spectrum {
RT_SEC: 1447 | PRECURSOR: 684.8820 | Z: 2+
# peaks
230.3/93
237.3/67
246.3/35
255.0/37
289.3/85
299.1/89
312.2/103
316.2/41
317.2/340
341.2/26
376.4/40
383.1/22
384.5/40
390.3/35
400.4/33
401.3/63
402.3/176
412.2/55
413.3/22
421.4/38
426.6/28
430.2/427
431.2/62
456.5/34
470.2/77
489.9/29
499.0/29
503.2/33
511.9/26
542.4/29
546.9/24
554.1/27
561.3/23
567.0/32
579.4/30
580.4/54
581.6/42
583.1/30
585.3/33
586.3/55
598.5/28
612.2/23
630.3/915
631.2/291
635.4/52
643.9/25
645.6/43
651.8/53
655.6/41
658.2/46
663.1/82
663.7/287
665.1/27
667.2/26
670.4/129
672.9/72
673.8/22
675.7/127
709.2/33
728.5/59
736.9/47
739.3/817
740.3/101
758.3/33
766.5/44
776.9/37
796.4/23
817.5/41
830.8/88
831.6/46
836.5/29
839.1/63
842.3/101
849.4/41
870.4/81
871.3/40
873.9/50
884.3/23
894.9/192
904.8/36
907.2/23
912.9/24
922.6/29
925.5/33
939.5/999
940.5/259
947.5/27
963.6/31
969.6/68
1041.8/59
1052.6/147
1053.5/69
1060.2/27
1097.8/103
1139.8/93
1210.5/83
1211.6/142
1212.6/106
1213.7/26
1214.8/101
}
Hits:
  [TMT6plex]-SLPPDMVAGPR - highly likely, 90%
Modified residues: a TMT 6/10/11-plex tag on the N-terminus
Precursor mass error: +4.4 ppm
Bond coverage: 6 of 10
Organism: Homo sapiens
Measured neutral mass: 1367.749 Da
Order taken from the database: P4-D5, A8-R11
Labelled peaks:
mz,ion
289.3,a1
312.2,y3-NH3
317.2,b1
400.4,y4
402.3,a2
412.2,b2-H2O
413.3,b2-H2O isotope
430.2,b2
431.2,b2 isotope
630.3,y6
631.2,y6 isotope
675.7,parent-H2O 2+
739.3,b5
740.3,b5 isotope
842.3,y8
870.4,b6
871.3,b6 isotope
939.5,y9
940.5,y9 isotope
969.6,b7
1052.6,y10
1053.5,y10 isotope

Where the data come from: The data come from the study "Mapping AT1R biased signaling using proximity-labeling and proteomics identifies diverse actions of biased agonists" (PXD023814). Source species: Homo sapiens. Sample conditions: material: cells (streptavidin-enriched proximity-labeled proteins); genotype: doxycycline-inducible AT1R-APEX overexpression; extract: biotin-streptavidin enrichment; method: TMT multiplexed labeling, Orbitrap. Proteins were cut into peptides with trypsin. Fragmentation type: CID. Fragment tolerance: 0.5 m/z.